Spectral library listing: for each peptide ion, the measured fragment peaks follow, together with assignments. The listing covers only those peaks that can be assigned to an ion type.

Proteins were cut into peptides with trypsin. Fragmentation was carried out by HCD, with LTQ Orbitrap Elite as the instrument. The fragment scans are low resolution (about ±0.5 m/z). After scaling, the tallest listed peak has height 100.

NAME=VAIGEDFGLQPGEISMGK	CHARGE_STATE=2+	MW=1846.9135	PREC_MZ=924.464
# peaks
171.08: 17 "b2"
187.19: 8 "y2-17"
204.15: 13 "y2"
284.19: 12 "b3"
335.19: 13 "y3"
341.18: 5 "b4"
422.21: 28 "y4"
423.17: 9 "y4+i"
470.40: 5 "b5"
535.30: 14 "y5"
536.30: 6 "y5+i"
721.45: 7 "y7"
732.40: 8 "b7"
789.49: 9 "b8"
790.34: 6 "b8+i"
800.39: 9 "y8-18"
818.40: 100 "y8"
819.41: 61 "y8+i"
902.46: 5 "b9"
946.45: 12 "y9"
947.44: 7 "y9+i"
1059.56: 7 "y10"
1060.59: 5 "y10+i"
1116.69: 24 "y11"
1263.68: 11 "y12"
1264.86: 5 "y12+i"
1378.79: 12 "y13"
1379.77: 8 "y13+i"
1564.89: 11 "y15"
1565.82: 8 "y15+i"
How sure: 0.99

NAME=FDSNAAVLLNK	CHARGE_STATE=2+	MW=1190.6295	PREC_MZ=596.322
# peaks
129.14: 36 "y1-18"
147.06: 36 "y1"
235.08: 70 "a2"
244.14: 25 "y2-17"
261.18: 70 "y2"
263.11: 94 "b2"
332.21: 16 "b3-18"
350.19: 29 "b3"
374.29: 46 "y3"
487.34: 92 "y4"
488.27: 23 "y4+i"
517.14: 18 "b5-18"
535.22: 22 "b5"
586.43: 69 "y5"
589.18: 20 "b6-17"
657.47: 87 "y6"
658.43: 25 "y6+i"
688.34: 16 "b7-17"
728.57: 74 "y7"
842.53: 41 "y8"
912.51: 20 "y9-17"
929.60: 100 "y9"
930.57: 38 "y9+i"
1044.66: 56 "y10"
1045.71: 33 "y10+i"
How sure: 0.99

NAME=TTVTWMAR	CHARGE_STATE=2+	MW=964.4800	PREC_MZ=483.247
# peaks
157.07: 14 "y1-18"
159.05: 12 "imm W"
175.11: 48 "y1 or a2"
185.06: 23 "b2-18"
203.16: 32 "b2"
246.15: 9 "y2"
284.11: 22 "b3-18"
373.28: 8 "y6-18^2"
377.17: 17 "y3"
403.25: 5 "b4"
474.37: 9 "precursor-18^2"
563.29: 38 "y4"
564.33: 7 "y4+i"
664.31: 100 "y5"
665.28: 32 "y5+i"
763.44: 93 "y6"
764.38: 36 "y6+i"
864.47: 5 "y7"
How sure: 0.99

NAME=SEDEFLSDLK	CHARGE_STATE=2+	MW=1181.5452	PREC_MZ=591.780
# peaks
120.09: 5 "imm F"
129.10: 5 "y1-18"
147.11: 12 "y1"
189.06: 83 "a2"
199.14: 3 "b2-18"
217.09: 63 "b2"
242.17: 3 "y2-18"
260.19: 33 "y2"
314.10: 6 "b3-18"
332.12: 28 "b3"
375.25: 11 "y3"
433.13: 4 "a4"
443.19: 8 "b4-18"
444.15: 3 "b4-18+i"
461.17: 11 "b4"
462.28: 39 "y4"
463.24: 10 "y4+i"
575.34: 38 "y5"
576.32: 9 "y5+i"
580.25: 3 "a5"
608.23: 4 "b5"
704.37: 2 "y6-18"
722.44: 46 "y6"
723.46: 15 "y6+i"
833.46: 5 "y7-18"
851.50: 22 "y7"
852.52: 10 "y7+i"
966.56: 100 "y8"
967.55: 46 "y8+i"
1077.57: 3 "y9-18"
1095.61: 3 "y9"
How sure: 0.99